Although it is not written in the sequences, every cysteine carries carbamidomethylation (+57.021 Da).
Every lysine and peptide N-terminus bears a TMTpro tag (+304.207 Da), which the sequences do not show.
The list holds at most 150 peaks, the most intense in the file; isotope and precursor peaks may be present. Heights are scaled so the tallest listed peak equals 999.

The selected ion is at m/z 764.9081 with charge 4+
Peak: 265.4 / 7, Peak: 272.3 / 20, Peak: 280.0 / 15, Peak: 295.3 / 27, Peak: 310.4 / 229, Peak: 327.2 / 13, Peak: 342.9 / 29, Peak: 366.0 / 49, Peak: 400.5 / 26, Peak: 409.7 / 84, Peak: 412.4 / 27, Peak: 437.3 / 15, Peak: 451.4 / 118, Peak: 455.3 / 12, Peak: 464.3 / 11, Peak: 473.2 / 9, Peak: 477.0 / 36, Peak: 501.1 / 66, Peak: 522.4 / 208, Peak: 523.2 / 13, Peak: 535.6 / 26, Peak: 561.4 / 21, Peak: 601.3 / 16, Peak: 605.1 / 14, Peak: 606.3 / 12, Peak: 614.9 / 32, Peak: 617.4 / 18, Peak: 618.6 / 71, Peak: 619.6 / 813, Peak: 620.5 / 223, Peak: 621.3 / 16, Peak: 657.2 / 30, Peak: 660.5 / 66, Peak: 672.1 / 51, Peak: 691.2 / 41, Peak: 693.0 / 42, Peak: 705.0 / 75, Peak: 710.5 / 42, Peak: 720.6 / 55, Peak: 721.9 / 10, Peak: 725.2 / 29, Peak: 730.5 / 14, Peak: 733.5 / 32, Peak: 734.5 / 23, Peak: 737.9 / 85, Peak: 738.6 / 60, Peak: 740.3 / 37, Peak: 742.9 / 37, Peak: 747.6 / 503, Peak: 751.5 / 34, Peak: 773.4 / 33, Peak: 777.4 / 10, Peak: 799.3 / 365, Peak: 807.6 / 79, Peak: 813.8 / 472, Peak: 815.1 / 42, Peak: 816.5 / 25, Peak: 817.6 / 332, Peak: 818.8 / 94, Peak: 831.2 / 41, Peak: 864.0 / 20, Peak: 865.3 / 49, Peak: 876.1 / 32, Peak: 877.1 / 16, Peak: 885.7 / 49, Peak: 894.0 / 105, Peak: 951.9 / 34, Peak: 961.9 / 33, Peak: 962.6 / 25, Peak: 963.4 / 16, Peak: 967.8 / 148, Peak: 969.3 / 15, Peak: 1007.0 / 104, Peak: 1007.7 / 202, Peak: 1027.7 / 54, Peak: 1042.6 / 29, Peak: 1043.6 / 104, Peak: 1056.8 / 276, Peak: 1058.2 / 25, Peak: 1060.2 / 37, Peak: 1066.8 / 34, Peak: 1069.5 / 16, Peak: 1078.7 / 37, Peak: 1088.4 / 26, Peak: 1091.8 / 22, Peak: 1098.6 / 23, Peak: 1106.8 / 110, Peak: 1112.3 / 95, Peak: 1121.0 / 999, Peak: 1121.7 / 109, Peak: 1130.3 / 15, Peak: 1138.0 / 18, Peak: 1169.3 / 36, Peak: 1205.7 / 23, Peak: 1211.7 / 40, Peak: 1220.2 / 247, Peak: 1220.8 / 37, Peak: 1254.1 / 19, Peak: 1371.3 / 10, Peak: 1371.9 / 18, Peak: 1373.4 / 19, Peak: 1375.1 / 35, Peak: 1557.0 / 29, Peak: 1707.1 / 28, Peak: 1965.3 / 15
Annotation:
- 451.4: y1 +K
- 522.4: y2 +A
- 619.6: y3 +P
- 310.4: y3++
- 720.6: y4 +T
- 817.6: y5 +P
- 409.7: y5++
- 1557.0: y12
- 1091.8: y17++
- 815.1: b11++
- 894.0: b13++ +GT
- 1007.0: b15++ +PE
- 1056.8: b16++ +V
- 1121.0: b17++ +Q
- 747.6: b17+++
- 1169.3: b18++ +P
- 813.8: b19+++ +T
- 1027.7: y7-NH3
- 1211.7: b8-H2O
- 523.2: y2 isotope
- 620.5: y3 isotope
- 818.8: y5 isotope
Match: ERPSTCPPRDQGTPEVQPTPAK
Reliability: very high, 99%
Mass error: +0.9 ppm | Protein: ATP-dependent DNA helicase Q5 (RECQL5, O94762) | Protein positions: 827-848 | Precursor neutral mass: 3055.603 Da

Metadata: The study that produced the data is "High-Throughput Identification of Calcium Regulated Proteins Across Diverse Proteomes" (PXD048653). Taxonomy: Homo sapiens. Conditions of this sample: strain: HEK293T; material: cell lysate, soluble fraction after heating; treatment: thermal gradient 42-62 °C (PISA). Enzyme: trypsin. Tandem mass spectra were obtained on Orbitrap Eclipse by means of CID fragmentation. Fragment masses are of low resolution, good to about 0.5 m/z.